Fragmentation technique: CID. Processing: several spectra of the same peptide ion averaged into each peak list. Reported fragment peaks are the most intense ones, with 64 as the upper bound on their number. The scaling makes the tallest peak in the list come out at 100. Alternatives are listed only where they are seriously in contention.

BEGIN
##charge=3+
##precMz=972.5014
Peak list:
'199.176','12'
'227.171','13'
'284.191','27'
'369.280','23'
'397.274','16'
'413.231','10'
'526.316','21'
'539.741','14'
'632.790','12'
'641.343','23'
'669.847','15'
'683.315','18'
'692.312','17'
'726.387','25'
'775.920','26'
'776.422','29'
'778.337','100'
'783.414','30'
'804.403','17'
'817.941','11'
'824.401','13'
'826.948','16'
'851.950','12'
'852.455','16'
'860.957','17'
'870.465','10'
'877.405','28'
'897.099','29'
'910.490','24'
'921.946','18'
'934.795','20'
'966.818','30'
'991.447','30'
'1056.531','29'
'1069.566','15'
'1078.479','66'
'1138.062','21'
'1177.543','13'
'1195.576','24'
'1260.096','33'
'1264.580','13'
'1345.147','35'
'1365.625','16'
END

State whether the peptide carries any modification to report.
No, there is none to report.

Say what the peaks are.
- y6, 778.337
- y9, 1078.479
- y24 2+, 1345.147
- y22 2+, 1260.096
- p-NH3 3+, 966.818
- y8, 991.447
- y19 2+, 1056.531
- y24 3+, 897.099
- b14 2+ 13C, 776.422
- y7, 877.405
- b3, 284.191
- b14 2+, 775.920
- b13 2+, 726.387
- y21 2+, 1195.576
- b17-H2O 2+, 910.490
- a4, 369.280
- b6, 641.343
- b5, 526.316
- y20 2+, 1138.062
- y25 3+, 934.795
- y12 2+, 683.315
- y16 2+, 921.946
- b16-H2O 2+, 860.957
- b7, 804.403
- y12, 1365.625
- b4, 397.274
- b12 2+, 669.847
- b20 2+, 1069.566
- y9 2+, 539.741
- b2, 227.171
- y10, 1177.543
- y11, 1264.580
- y11 2+, 632.790
- a2, 199.176
- int. LGLE, 413.231

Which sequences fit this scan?
ILGLEDYGIVHQLVTSVSNVSSEYHR [confident]